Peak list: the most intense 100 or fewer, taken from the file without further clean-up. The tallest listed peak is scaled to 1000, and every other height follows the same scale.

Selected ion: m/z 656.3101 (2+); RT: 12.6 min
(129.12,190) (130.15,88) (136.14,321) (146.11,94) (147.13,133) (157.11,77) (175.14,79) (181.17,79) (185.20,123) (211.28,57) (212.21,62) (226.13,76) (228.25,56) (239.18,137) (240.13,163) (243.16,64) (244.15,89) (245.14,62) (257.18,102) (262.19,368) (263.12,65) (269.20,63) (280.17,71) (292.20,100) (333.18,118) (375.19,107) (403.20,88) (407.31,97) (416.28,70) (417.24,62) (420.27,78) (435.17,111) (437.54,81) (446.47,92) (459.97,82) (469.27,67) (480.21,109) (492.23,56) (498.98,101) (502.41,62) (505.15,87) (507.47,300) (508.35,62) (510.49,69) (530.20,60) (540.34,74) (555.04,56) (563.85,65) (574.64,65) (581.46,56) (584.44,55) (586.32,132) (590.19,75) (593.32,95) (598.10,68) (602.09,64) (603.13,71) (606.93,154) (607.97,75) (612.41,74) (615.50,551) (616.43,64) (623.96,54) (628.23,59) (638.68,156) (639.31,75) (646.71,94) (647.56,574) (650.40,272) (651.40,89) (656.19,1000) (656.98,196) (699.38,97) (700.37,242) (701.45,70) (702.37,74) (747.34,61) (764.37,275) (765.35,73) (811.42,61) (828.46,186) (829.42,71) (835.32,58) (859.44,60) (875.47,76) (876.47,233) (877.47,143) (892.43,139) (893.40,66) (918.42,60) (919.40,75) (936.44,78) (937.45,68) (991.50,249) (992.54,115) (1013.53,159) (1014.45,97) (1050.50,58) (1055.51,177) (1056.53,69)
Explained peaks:
y1	175.14
y2	262.19
y3	333.18
y4	480.21
y5	593.32
y6	650.40
y7	764.37
y8	892.43
y9	1055.51
b2	257.18
b3	420.27
b9	1050.50
y1-H2O	157.11
y2-H2O	244.15
y7-NH3	747.34
y8-NH3	875.47
b2-H2O	239.18
b2-NH3	240.13
b3-NH3	403.20
b4-H2O	530.20
precursor-H2O²⁺	647.56
Imm-Y	136.14
y6 isotope	651.40
y7 isotope	765.35
y8 isotope	893.40
y9 isotope	1056.53
Peptide: QQYQNGLM[Oxidation]ASR (prob. 0.99)
Molecular formula: C53H86N18O19S; Theoretical neutral mass: 1310.6037 Da; Precursor mass error: +1.5 ppm; Matched intensity: 31%; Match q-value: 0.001; Source protein: Metal transporter CNNM4 (Cnnm4, Q69ZF7); Protein positions: 710-720; Protein's organism: Mus musculus; Observed mass: 1310.606 Da

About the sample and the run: The sample was obtained from Mus musculus. ZDHHC20, a palmitoyl transferase found in an shRNA screen to promote the metastatic outgrowth of pancreatic cancer cells, was knocked out by CRISPR/Cas9 in mouse pancreatic cancer cells. The cell surface proteome of the knockout cells was compared with that of the parental cells. Sample conditions: material: pancreatic cancer cells; genotype: wild type (parental); extract: cell surface biotinylation enrichment. Enzyme: trypsin. MS/MS on Orbitrap Fusion Lumos, fragmentation by HCD. Fragment masses are of low resolution, good to about 0.5 m/z.